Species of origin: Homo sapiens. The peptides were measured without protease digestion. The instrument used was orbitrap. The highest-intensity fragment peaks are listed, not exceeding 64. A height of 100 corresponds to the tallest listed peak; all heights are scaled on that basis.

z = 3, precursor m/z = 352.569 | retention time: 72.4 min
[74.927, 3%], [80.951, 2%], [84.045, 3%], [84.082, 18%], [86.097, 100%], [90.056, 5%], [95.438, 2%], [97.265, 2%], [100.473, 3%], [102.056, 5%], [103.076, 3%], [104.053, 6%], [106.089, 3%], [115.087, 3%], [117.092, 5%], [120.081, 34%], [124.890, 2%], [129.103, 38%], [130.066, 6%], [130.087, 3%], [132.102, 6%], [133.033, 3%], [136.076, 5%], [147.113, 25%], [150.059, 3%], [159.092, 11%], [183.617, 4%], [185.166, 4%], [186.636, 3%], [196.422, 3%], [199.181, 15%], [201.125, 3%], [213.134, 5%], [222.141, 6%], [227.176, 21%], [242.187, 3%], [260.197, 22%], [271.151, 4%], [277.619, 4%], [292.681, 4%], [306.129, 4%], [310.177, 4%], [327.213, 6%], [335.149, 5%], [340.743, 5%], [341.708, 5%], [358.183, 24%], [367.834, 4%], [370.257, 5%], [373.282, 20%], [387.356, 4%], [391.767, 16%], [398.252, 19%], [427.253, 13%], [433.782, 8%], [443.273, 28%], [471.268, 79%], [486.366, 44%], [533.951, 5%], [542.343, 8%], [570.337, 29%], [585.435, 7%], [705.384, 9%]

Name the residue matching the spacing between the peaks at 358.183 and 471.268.
Gap 113.085: leucine or isoleucine (L/I), residue mass 113.084.

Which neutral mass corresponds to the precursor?
Neutral mass = 3 × (m/z − 1.00728) = 1054.685 Da.

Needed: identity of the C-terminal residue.
Lysine, written K.

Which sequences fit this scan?
NRSIVLLLK, probability 0.99

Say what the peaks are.
84.082 [immonium K-NH3], 86.097 [immonium L/I], 129.103 [y1-H2O], 130.087 [y1-NH3], 147.113 [y1], 199.181 [int LL-CO], 201.125 [int SI], 227.176 [int LL], 242.187 [y2-H2O], 260.197 [y2], 271.151 [b2], 358.183 [b3], 373.282 [y3], 443.273 [a4], 471.268 [b4], 486.366 [y4], 542.343 [a5], 570.337 [b5], 585.435 [y5]

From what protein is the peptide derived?
Calcineurin-binding protein cabin-1 (CABIN1, Q9Y6J0), residues 1603 to 1611.